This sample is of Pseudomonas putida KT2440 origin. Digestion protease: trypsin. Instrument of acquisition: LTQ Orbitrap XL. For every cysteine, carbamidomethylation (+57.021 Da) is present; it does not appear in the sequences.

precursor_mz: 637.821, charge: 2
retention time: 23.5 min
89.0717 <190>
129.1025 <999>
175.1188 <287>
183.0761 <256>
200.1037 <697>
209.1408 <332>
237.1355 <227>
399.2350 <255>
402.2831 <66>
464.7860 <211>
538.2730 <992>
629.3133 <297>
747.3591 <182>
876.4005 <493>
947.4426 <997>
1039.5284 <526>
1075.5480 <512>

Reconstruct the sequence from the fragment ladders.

Precursor: m/z 637.821; charge: 2+; neutral mass: 1273.627 Da.

Stepping through the y ions from the C-terminus, beginning from water plus a proton (19.018):
y1 175.1188: +156.1010 = R
y3 402.2831: +227.1643 = maybe K + V; order not shown
y? 747.3591: +345.0760 = a gap of unknown composition
y? 876.4005: +129.0414 = E
y? 947.4426: +71.0421 = A
y? 1075.5480: +128.1054 = K
From the last y ion to the intact peptide (MH+): 199.09 = maybe A + Q; order not shown

b ladder as read from the N-terminus, with a proton (1.007) as the base:
b2 200.1037: +199.0964 = maybe A + Q; order not shown
b4 399.2350: +199.1313 = maybe A + K; order not shown

These singly charged ions give only part of the sequence: <gap 199.0964>KAE<gap 345.0760><gap 227.1643>R.

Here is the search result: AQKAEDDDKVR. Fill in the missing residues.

- AQ: calculated 199.096, observed 199.0964
- DDD: calculated 345.081, observed 345.0760
- KV: calculated 227.163, observed 227.1643
Whole peptide: calculated 1273.626 Da, measured 1273.627.

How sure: near certain, 99%
Marked peaks: {"y1": 175.1188, "b2-17": 183.0761, "b2": 200.1037, "b4": 399.2350, "y3": 402.2831, "y9^2+": 538.2730, "precursor-17^2+": 629.3133, "y6": 747.3591, "y7": 876.4005, "y8": 947.4426, "y9": 1075.5480}